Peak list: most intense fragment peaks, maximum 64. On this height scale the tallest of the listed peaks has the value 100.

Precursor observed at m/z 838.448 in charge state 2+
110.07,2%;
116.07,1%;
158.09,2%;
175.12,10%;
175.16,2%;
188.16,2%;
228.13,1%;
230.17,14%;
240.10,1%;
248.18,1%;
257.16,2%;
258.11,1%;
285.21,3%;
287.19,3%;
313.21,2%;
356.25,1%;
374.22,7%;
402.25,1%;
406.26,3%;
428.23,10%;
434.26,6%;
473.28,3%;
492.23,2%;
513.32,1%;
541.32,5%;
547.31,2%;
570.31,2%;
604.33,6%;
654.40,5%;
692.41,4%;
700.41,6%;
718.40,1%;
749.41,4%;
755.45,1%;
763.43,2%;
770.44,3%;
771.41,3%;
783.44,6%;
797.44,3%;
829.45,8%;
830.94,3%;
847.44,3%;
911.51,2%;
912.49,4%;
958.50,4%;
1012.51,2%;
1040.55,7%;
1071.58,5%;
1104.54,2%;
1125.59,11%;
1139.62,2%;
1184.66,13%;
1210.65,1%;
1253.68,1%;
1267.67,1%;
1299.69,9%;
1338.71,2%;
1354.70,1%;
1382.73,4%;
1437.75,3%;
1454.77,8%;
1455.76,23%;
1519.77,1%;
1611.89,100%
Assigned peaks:
- y1, 175.12
- y4, 402.25
- y5, 473.28
- y7, 700.41
- y8, 829.45
- y9, 958.50
- y10, 1071.58
- y11, 1184.66
- y12, 1299.69
- b2, 492.23
- b4, 718.40
- b5, 847.44
- b7, 1104.54
- y1-NH3, 158.09
- y2-NH3, 257.16
- b2-CH4SO, 428.23
- b3-CH4SO, 541.32
- b4-CH4SO, 654.40
- b5-CH4SO, 783.44
- b6-CH4SO, 912.49
- b7-CH4SO, 1040.55
- b8-CH4SO, 1139.62
- b9-CH4SO, 1210.65
- b10-CH4SO, 1267.67
- b11-CH4SO, 1338.71
- cleaved tag, 230.17
Top candidate: [+229.1629]-M[+15.9949]DLLEEQVAGAVR
Estimated confidence: firm, 99%
Next best: none
Mods: a TMT 6/10/11-plex tag on the N-terminus and oxidation on M1 | Calculated mass: 1674.8814 Da | Backbone bonds with an ion: 10 of 12 | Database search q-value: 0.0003 | Measured neutral mass: 1674.881 Da | Residues whose order the peaks leave open: G10-V12

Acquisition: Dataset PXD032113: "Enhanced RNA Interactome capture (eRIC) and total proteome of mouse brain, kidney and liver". The origin of the sample is Mus musculus. Protease used: trypsin. Data were collected on Orbitrap Fusion Lumos.